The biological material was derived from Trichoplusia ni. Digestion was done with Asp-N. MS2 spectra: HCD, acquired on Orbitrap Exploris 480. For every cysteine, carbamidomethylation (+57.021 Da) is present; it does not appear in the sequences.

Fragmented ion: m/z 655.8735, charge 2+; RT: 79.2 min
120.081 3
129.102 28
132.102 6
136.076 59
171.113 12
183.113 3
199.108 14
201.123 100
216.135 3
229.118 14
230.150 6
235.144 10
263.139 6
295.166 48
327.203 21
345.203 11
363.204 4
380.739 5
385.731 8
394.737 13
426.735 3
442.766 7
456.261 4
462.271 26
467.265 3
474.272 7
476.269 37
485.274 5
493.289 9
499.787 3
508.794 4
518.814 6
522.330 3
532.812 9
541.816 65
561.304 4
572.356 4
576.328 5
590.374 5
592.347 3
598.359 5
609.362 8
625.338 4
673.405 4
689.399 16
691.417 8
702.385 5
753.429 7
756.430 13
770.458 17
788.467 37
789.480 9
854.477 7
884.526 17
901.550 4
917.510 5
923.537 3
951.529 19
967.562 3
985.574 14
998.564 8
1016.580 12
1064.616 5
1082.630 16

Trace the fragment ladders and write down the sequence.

At charge 2+, a precursor m/z of 655.8735 gives a neutral mass of 1309.732 Da.

Starting from water plus a proton (19.018), the y series reads from the C-terminus:
y1 132.102: +113.084 = L/I
y2 295.166: +163.064 = Y
y4 522.330: +227.164 = a mass that would fit K + V
y5 609.362: +87.032 = S
y6 756.430: +147.068 = F
y7 884.526: +128.096 = K
y8 985.574: +101.048 = T
y9 1082.630: +97.056 = P
Gap between the last y ion and the whole peptide (MH+): 228.11 = a mass that would fit D + L/I, or E + V, or M + P

Start at 1.007 (a proton) and follow the b series from the N-terminus:
b2 229.118: +228.111 = a mass that would fit D + L/I, or E + V, or M + P
b ion 702.385: +473.267 = a gap (residues unknown)
b ion 917.510: +215.125 = a mass that would fit K + S
b ion 1016.580: +99.070 = V
From the last b ion up to MH+ less water: 276.15 = a mass that would fit L/I + Y

Joining the ladders at b 917.510 and y 522.330: 128.09 = K

From these steps alone: [228.111]PTKFSKVYL. I and L are not distinguished.

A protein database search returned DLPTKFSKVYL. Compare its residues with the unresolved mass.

228.111 = DL (calculated 228.111)
Peptide mass: 1309.728 Da (calculated).

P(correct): 99%
Matched peaks:
* 120.081 = imm. F
* 132.102 = y1
* 136.076 = imm. Y
* 171.113 = int. PT-CO
* 199.108 = int. PT
* 201.123 = a2
* 216.135 = int. SK
* 229.118 = b2
* 230.150 = int. TK
* 235.144 = int. VY-CO
* 263.139 = int. VY
* 295.166 = y2
* 327.203 = int. PTK
* 363.204 = int. KFS
* 442.766 = y7^2+
* 462.271 = int. FSKV
* 474.272 = int. PTKF
* 493.289 = y8^2+
* 499.787 = b9-H2O^2+
* 508.794 = b9^2+
* 522.330 = y4
* 532.812 = y9-H2O^2+
* 541.816 = y9^2+
* 561.304 = int. PTKFS
* 598.359 = y10^2+
* 609.362 = y5
* 689.399 = int. PTKFSK
* 702.385 = b6
* 756.430 = y6
* 884.526 = y7
* 917.510 = b8
* 967.562 = y8-H2O
* 985.574 = y8
* 998.564 = b9-H2O
* 1016.580 = b9
* 1064.616 = y9-H2O
* 1082.630 = y9